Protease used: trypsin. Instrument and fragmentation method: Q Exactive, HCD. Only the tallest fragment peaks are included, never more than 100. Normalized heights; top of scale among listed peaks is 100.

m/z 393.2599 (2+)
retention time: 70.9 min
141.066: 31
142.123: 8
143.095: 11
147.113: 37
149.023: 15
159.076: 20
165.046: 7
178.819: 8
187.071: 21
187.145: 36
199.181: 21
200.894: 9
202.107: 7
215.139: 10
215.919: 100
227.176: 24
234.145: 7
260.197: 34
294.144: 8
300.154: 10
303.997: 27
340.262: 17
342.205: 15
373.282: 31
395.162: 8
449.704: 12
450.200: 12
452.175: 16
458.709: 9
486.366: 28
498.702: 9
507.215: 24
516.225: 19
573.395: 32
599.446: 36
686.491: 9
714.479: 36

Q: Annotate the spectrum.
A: [(147.113, "y1"), (159.076, "a2"), (187.071, "b2"), (260.197, "y2"), (300.154, "b3"), (340.262, "int LLL"), (342.205, "int DLL"), (373.282, "y3"), (486.366, "y4"), (599.446, "y5"), (714.479, "y6")]

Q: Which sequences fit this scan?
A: ADLLLLK - 95%; alternatively ADLIILK - 5%
These differ only by I and L, which have the same mass.